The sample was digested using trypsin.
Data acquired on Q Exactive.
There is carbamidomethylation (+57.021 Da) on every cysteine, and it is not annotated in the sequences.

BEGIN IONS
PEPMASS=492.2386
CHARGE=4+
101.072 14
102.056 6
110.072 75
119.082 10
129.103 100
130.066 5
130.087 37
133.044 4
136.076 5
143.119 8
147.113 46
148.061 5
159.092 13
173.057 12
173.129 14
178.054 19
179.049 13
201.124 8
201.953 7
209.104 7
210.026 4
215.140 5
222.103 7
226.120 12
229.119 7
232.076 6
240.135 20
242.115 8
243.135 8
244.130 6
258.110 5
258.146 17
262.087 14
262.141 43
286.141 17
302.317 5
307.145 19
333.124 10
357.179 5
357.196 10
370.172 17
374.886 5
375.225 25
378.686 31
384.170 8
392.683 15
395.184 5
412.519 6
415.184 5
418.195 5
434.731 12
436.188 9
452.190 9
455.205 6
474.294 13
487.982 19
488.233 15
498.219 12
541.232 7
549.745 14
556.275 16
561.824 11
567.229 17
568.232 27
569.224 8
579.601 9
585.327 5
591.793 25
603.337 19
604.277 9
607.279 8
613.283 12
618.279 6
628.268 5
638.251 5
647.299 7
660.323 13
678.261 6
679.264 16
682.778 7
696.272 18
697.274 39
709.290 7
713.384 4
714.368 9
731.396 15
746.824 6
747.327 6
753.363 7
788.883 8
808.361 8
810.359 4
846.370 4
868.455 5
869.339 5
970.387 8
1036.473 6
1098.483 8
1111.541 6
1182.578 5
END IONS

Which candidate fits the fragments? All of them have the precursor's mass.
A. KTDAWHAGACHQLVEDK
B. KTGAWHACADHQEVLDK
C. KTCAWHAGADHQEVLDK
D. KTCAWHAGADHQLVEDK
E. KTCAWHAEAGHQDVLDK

Final answer: C, KTCAWHAGADHQEVLDK. b and y ions matched in the spectrum: 14 for A, 18 for B, 27 for C, 23 for D and 18 for E.

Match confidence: very strong
What each peak is: y(1) +K = 147.11, y(2) +D = 262.14, y(3) +L = 375.23, y(4) +V = 474.29, y(5) +E = 603.34, y(6) +Q = 731.40, y(7) +H = 868.46, y(7)++ = 434.73, y(10) +GAD = 1111.54, y(10)++ = 556.28, y(11) +A = 1182.58, y(11)++ = 591.79, y(12)++ +H = 660.32, y(13)++ +W = 753.36, y(14)++ +A = 788.88, y(15)+++ +C = 579.60, y(16)+++ +T = 613.28, b(5) = 647.30, b(6)++ +H = 392.68, b(10) = 1098.48, b(10)++ = 549.75, b(11)++ +H = 618.28, b(11)+++ = 412.52, b(12)+++ +Q = 455.21, b(13)++ +E = 746.82, b(13)+++ = 498.22, b(16)+++ +VLD = 607.28, y(1)-H2O = 129.10, y(1)-NH3 = 130.09, y(2)-H2O = 244.13, y(5)-H2O = 585.33, y(6)-H2O = 713.38, y(6)-NH3 = 714.37, y(6)-H2O++ = 357.20, b(6)-NH3++ = 384.17, b(10)-NH3++ = 541.23, precursor-NH3++++ = 487.98, int. EV-CO = 201.12, int. HA = 209.10, int. EV = 229.12, int. CA = 232.08, int. QE = 258.11, int. TC = 262.09, int. TCA = 333.12, int. QEV = 357.18, int. AWH = 395.18, int. ADHQ = 452.19, imm. Q = 101.07, imm. E = 102.06, imm. H = 110.07, imm. C(cam) = 133.04, imm. W = 159.09, precursor-NH3++++ isotope = 488.23, b(13)++ isotope = 747.33